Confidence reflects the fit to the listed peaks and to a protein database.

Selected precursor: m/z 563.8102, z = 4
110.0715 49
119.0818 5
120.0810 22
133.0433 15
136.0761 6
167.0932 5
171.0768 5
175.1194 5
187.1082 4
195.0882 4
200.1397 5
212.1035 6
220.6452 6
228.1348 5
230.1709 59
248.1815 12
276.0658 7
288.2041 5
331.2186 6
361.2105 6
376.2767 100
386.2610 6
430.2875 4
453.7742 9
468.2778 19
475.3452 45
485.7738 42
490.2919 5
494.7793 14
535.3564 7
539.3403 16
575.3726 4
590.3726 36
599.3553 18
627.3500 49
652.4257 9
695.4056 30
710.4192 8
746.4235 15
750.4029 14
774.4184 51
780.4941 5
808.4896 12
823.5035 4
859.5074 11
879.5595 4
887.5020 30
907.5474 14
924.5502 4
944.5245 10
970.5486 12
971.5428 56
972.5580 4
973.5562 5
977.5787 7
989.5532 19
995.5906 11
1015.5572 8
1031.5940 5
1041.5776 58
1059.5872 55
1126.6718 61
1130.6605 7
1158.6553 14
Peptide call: (tmt)-M(ox)LHFLTAVVGSTC(cam)DVK(tmt) (prob. 98%)
Modifications: a TMT 6/10/11-plex tag on the N-terminus, oxidation on M1, carbamidomethylation on C13 and a TMT 6/10/11-plex tag on K16 | Formula: C94[13C]8H168N22[15N]2O28S2 | Calculated mass: 2251.2110 Da | Mass error: +0.3 ppm | Share of listed intensity explained: 66% | Bonds covered: 11 of 15 | From protein: Ataxin-2-like protein (ATXN2L, Q8WWM7) | Order not shown by the fragments: M1-L2, V9-T12
Fragment annotation: 376.2767 -> y1; 230.1709 -> intact tag; 1041.5776 -> b7-H2O; 1059.5872 -> b7; 774.4184 -> b4; 110.0715 -> H immonium; 627.3500 -> b3; 475.3452 -> y2; 485.7738 -> b6-H2O++; 590.3726 -> y3; 887.5020 -> b5; 120.0810 -> F immonium; 599.3553 -> a3; 133.0433 -> C(cam) immonium; 746.4235 -> a4; 750.4029 -> y4; 1158.6553 -> b8; 494.7793 -> b6++; 970.5486 -> b6-H2O; 859.5074 -> a5; 995.5906 -> b7-CH4SO; 710.4192 -> b4-CH4SO; 276.0658 -> int(C(cam)D); 1130.6605 -> a8; 1031.5940 -> a7; 490.2919 -> b2; 924.5502 -> b6-CH4SO; 823.5035 -> b5-CH4SO

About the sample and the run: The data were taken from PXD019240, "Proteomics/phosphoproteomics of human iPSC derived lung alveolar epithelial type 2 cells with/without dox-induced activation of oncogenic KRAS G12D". The biological material was derived from Homo sapiens. Recorded for this sample: strain: iPSC line with NKX2-1 GFP and SFTPC tdTomato reporters; material: iPSC-derived alveolar epithelial type 2 cells; genotype: doxycycline-inducible KRAS G12D in AAVS1; extract: whole proteome; tmt mix: doxycycline vs vehicle. Digestion of the proteins employed trypsin. Analysis was carried out on Q Exactive HF-X. Note that fragments of known charge are reported as if singly charged.